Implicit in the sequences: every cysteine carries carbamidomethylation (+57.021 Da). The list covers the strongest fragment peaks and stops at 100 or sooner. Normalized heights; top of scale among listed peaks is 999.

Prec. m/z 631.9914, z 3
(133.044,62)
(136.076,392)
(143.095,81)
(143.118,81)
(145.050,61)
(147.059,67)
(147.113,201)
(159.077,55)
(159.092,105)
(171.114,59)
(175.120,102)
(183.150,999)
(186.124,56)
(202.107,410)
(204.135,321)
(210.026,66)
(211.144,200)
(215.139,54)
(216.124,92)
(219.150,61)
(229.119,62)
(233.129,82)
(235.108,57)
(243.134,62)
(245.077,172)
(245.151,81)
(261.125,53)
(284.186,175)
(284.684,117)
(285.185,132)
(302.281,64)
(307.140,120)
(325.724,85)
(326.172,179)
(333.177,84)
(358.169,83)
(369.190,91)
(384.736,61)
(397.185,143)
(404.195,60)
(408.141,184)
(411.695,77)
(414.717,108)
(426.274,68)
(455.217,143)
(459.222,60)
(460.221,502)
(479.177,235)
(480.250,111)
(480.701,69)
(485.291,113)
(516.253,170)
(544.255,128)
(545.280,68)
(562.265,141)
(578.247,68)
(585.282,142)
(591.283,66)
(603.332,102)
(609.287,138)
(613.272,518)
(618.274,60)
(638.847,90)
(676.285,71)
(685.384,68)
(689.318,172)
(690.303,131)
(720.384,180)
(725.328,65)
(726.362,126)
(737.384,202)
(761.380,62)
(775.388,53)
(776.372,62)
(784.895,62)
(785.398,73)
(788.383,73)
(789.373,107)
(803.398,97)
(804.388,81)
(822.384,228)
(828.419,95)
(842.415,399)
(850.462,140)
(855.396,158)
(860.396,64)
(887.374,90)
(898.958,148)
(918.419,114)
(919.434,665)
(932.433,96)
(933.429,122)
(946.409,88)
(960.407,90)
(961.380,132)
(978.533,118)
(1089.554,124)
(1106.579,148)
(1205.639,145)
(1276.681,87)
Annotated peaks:
m/z 147.113: y(1) +K
m/z 204.135: y(2) +G
m/z 333.177: y(3) +E
m/z 480.250: y(4) +F
m/z 609.287: y(5) +E
m/z 737.384: y(6) +K
m/z 369.190: y(6)²⁺
m/z 850.462: y(7) +L
m/z 978.533: y(8) +Q
m/z 1106.579: y(9) +Q
m/z 1205.639: y(10) +V
m/z 603.332: y(10)²⁺
m/z 1276.681: y(11) +A
m/z 638.847: y(11)²⁺
m/z 720.384: y(12)²⁺ +Y
m/z 784.895: y(13)²⁺ +E
m/z 842.415: y(14)²⁺ +D
m/z 898.958: y(15)²⁺ +I
m/z 211.144: b(2) +PI
m/z 326.172: b(3) +D
m/z 455.217: b(4) +E
m/z 618.274: b(5) +Y
m/z 689.318: b(6) +A
m/z 788.383: b(7) +V
m/z 186.124: y(2)-H2O
m/z 591.283: y(5)-H2O
m/z 1089.554: y(9)-NH3
m/z 545.280: y(9)-NH3²⁺
m/z 183.150: a(2)
m/z 408.141: int(DEY)
m/z 479.177: int(DEYA)
m/z 136.076: Y immonium
m/z 785.398: y(13)²⁺ 13C
Sequence: PIDEYAVQQLKEFEGK
Confidence: 0.99
Modifications: none | Formula: C86H132N20O28 | Calculated monoisotopic mass: 1892.9520 Da | Precursor error: +0.2 ppm | Matched intensity: 42% | Cleavages seen: 15 of 15 | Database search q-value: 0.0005 | Species: Ectocarpus siliculosus | Neutral mass: 1892.952 Da | Specificity: one end was not made by the enzyme

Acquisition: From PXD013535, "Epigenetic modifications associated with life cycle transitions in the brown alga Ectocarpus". Sampled organism(s): Ectocarpus siliculosus. Recorded for this sample: strain: Ec32; material: histones from isolated nuclei; extract: acid-extracted histones, SDS-PAGE gel band, protease digest. Proteolytic enzyme: trypsin. Fragmentation: HCD; instrument: Q Exactive HF-X.